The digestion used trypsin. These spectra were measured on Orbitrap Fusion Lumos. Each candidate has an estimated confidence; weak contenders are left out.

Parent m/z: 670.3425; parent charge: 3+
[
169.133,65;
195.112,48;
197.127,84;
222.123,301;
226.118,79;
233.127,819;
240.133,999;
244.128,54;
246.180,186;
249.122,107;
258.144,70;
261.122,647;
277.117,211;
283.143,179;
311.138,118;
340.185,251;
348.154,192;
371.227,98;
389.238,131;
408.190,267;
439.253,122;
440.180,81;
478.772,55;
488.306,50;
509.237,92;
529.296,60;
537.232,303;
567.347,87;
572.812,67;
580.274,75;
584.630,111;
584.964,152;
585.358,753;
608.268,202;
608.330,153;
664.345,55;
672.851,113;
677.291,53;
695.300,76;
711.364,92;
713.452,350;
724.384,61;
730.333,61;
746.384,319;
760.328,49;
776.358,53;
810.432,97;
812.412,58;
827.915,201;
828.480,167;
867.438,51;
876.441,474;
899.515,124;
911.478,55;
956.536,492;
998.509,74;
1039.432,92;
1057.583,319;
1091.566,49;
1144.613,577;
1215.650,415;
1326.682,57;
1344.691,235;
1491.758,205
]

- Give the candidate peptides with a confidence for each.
  EKPYFEASTGADKPVE[+14.0157]VK
Match confidence: fairly high
Not ruled out: none found

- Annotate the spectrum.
    240.133 b2-H2O
  233.127 int PY-CO
  585.358 y5
  261.122 int PY
  1144.613 y11
  956.536 y9
  876.441 y16(2+)
  1215.650 y12
  713.452 y6
  746.384 y14(2+)
  1057.583 y10
  537.232 int PYFE
  408.190 int PYF
  340.185 int PVE[+14.0157]
  1344.691 y13
  277.117 int FE
  1491.758 y14
  608.268 int PYFEA
  827.915 y15(2+)
  348.154 int FEA
  246.180 y2
  283.143 int YF-CO
  828.480 y7
  608.330 y12(2+)
  584.964 y16(3+) 13C
  389.238 y3
  899.515 y8
  439.253 int PVE[+14.0157]V
  311.138 int YF
  672.851 y13(2+)
  584.630 y16(3+)
  249.122 int FE-CO
  371.227 y3-H2O
  567.347 y5-H2O
  197.127 int PV
  440.180 int YFE
  695.300 int PYFEAS
  258.144 b2
  572.812 y11(2+)
  169.133 int PV-CO
  529.296 y10(2+)
  1326.682 y13-H2O
  478.772 y9(2+)
  664.345 prec-H2O(3+)
  244.128 int DK
  776.358 b6-H2O
  867.438 y16-H2O(2+)
  488.306 y4